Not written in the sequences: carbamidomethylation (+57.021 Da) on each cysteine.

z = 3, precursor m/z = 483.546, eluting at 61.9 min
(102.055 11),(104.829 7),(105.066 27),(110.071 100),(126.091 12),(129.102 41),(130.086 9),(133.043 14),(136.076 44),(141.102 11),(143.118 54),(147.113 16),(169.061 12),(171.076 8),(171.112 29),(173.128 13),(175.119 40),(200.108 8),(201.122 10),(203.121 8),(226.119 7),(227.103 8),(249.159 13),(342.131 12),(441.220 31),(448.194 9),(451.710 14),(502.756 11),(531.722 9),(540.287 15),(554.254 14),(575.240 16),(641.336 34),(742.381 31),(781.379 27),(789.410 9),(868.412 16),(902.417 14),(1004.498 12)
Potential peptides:
1. EGLSCCTTVHER (confidence 99%)
Share of listed intensity explained: 57%
Cleavages seen: 8 of 11
Species: Caenorhabditis elegans
Measured neutral mass: 1447.616 Da
Order not shown by the fragments: E1-L3, H10-E11
What each peak is:
(102.055 11) a1,(104.829 7) none,(105.066 27) none,(110.071 100) imm. H,(126.091 12) none,(129.102 41) none,(130.086 9) none,(133.043 14) imm. C(cam),(136.076 44) none,(141.102 11) none,(143.118 54) internal GL-CO,(147.113 16) none,(169.061 12) b2-H2O,(171.076 8) none,(171.112 29) internal GL,(173.128 13) internal LS-CO,(175.119 40) y1,(200.108 8) none,(201.122 10) internal LS,(203.121 8) none,(226.119 7) none,(227.103 8) none,(249.159 13) none,(342.131 12) none,(441.220 31) y3,(448.194 9) none,(451.710 14) y7++,(502.756 11) none,(531.722 9) y8++,(540.287 15) y4,(554.254 14) none,(575.240 16) y9++,(641.336 34) y5,(742.381 31) y6,(781.379 27) none,(789.410 9) none,(868.412 16) none,(902.417 14) y7,(1004.498 12) none

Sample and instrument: Taxonomy: Caenorhabditis elegans. Experimental condition: material: whole animals, neuronal proteins labelled by TurboID; genotype: pkc-1(nj3) loss of function; pan-neuronal TurboID; time: young adult; extract: streptavidin-enriched proteins, total peptides. The proteins underwent trypsin digestion. Fragmentation was carried out by HCD, with Q Exactive HF as the instrument.